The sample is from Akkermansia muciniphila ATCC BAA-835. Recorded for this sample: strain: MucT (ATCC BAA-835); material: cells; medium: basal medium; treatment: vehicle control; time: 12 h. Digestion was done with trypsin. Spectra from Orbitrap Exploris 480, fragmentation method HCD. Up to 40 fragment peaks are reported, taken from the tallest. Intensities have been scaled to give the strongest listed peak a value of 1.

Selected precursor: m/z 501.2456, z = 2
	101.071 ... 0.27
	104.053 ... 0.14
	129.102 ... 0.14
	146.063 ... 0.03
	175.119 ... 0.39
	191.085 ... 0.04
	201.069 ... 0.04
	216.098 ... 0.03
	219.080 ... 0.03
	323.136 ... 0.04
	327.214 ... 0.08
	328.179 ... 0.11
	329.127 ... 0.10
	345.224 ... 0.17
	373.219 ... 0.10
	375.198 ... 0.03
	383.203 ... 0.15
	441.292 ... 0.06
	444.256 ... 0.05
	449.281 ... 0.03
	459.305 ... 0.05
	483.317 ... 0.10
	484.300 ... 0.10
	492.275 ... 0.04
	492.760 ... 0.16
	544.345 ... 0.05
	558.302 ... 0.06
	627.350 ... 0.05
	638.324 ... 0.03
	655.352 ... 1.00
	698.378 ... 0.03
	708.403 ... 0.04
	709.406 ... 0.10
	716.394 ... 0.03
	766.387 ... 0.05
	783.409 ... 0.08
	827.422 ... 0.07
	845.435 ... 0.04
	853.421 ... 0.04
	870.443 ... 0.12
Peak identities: y1 at 175.12, y3 at 373.22, y4 at 444.26, y5 at 558.30, y6 at 655.35, y6^2 at 328.18, y7 at 783.41, y8 at 870.44, b2 at 219.08, y6-NH3 at 638.32, y7-NH3 at 766.39, y7-H2O^2 at 383.20, y8-NH3 at 853.42, b2-H2O at 201.07, b3-H2O at 329.13, a2 at 191.09, int. SQ at 216.10, imm. Q at 101.07, imm. M at 104.05
Peptide matches: {"MSQPNAPTR": 0.99}
Elemental formula: C40H68N14O14S
Calculated mass: 1000.4760 Da
Precursor error: +0.6 ppm
Share of listed intensity explained: 66%
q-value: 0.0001
From protein: Prepilin-type N-terminal cleavage/methylation domain-containing protein (Amuc_1523, B2ULF7)
Protein positions: 190-198
Taxon: Akkermansia muciniphila
Neutral mass: 1000.477 Da
Likely also present: REVIEAER/2 at m/z 501.27, with y3 at 375.20, b6 at 698.38, y6 at 716.39, b7 at 827.42, y7 at 845.44